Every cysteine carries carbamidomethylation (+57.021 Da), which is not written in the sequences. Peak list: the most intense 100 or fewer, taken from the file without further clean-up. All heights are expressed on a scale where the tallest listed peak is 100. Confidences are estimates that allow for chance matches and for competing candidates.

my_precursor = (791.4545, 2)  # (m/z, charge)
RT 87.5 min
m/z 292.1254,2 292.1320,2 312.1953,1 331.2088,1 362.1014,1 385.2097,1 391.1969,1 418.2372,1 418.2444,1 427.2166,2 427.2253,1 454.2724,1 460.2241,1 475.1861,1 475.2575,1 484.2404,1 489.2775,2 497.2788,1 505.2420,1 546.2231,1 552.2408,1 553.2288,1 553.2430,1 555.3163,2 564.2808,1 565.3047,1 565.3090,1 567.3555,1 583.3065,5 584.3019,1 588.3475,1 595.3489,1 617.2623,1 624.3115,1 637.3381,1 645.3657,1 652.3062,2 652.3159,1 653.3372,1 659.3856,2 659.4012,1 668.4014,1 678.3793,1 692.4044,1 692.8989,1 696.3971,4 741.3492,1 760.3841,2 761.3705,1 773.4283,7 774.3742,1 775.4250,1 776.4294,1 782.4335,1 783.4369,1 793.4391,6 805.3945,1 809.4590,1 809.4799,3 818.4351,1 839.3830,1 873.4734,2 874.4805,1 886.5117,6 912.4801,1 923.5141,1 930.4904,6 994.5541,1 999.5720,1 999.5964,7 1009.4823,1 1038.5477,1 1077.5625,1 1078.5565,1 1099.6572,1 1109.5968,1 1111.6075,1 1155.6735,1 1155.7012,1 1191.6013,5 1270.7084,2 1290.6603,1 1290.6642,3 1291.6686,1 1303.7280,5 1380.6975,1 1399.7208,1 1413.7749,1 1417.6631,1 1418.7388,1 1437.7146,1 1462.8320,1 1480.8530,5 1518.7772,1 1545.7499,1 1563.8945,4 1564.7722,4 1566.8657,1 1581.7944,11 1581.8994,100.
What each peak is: 1581.90 is parent; 773.43 is y(8); 999.60 is y(10); 886.51 is y(9); 583.31 is b(6); 1480.85 is y(15); 696.40 is b(7); 809.48 is b(8); 489.28 is y(5); 555.32 is a(6); 1270.71 is y(13); 427.22 is b(4); 659.39 is y(7); 588.35 is y(6); 385.21 is IDGV internal; 668.40 is a(7); 484.24 is b(5); 418.24 is y(4); 994.55 is b(10); 565.30 is b(6)-H2O; 678.38 is b(7)-H2O; 1155.67 is y(12); 331.21 is y(3); 1462.83 is y(15)-H2O; 595.35 is PIDGVL internal; 312.20 is b(3); 923.51 is b(9); 692.40 is y(14)++
Candidate sequences:
  TPIDGVLINAVASVGR (high)
Formula: C69H120N20O22 | Monoisotopic mass: 1580.8886 Da | Mass error: +3.7 ppm | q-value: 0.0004 | Termini: one end was not made by the enzyme | Order taken from the database: V14-R16

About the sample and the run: Enzyme used for proteolysis: trypsin. What were the spectra measured on? timsTOF HT.